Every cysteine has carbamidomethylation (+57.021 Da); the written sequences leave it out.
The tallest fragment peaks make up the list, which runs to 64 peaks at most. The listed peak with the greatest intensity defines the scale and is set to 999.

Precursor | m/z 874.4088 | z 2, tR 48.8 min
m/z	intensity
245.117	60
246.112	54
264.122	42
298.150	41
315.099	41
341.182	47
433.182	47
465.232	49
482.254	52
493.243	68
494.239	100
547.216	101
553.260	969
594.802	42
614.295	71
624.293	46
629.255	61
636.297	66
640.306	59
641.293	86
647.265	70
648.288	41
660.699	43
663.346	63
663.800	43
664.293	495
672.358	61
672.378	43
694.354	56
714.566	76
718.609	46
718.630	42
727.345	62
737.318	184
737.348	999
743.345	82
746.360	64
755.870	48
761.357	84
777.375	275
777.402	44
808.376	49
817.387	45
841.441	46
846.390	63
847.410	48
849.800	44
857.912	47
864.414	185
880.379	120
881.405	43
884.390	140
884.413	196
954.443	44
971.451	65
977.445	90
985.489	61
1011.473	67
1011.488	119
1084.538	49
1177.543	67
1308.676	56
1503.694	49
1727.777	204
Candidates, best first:
  DYATNVLSFPSPPNPE (prob. 0.90)
Formula: C79H114N18O27
Calculated mass: 1746.8101 Da
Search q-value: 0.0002
Source protein: Endoribonuclease YbeY (ybeY, B8GX09)
Taxon: Caulobacter vibrioides
Observed mass: 1746.803 Da
Termini: one end was not made by the enzyme
Residues whose order the peaks leave open: D1-V6, P12-N14, P15-E16
Peak identities:
245.117	60	y_2
246.112	54	?
264.122	42	?
298.150	41	?
315.099	41	?
341.182	47	?
433.182	47	?
465.232	49	?
482.254	52	?
493.243	68	int PSPPN
494.239	100	?
547.216	101	b_5-H2O
553.260	969	y_5
594.802	42	?
614.295	71	?
624.293	46	?
629.255	61	?
636.297	66	a_6
640.306	59	y_6
641.293	86	?
647.265	70	b_6-NH3
648.288	41	?
660.699	43	?
663.346	63	?
663.800	43	?
664.293	495	b_6
672.358	61	?
672.378	43	?
694.354	56	?
714.566	76	?
718.609	46	?
718.630	42	?
727.345	62	?
737.318	184	?
737.348	999	y_7
743.345	82	?
746.360	64	?
755.870	48	?
761.357	84	?
777.375	275	b_7
777.402	44	?
808.376	49	?
817.387	45	?
841.441	46	?
846.390	63	b_8-H2O
847.410	48	?
849.800	44	?
857.912	47	?
864.414	185	b_8
880.379	120	?
881.405	43	?
884.390	140	?
884.413	196	y_8
954.443	44	?
971.451	65	y_9
977.445	90	?
985.489	61	?
1011.473	67	b_9
1011.488	119	?
1084.538	49	y_10
1177.543	67	b_11-H2O
1308.676	56	?
1503.694	49	b_14
1727.777	204	?

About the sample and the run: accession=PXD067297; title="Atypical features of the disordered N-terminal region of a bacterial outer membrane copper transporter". Species: Caulobacter vibrioides NA1000. Sample conditions: strain: NA1000; medium: PYE. The digesting enzyme was trypsin. Source instrument: timsTOF Pro.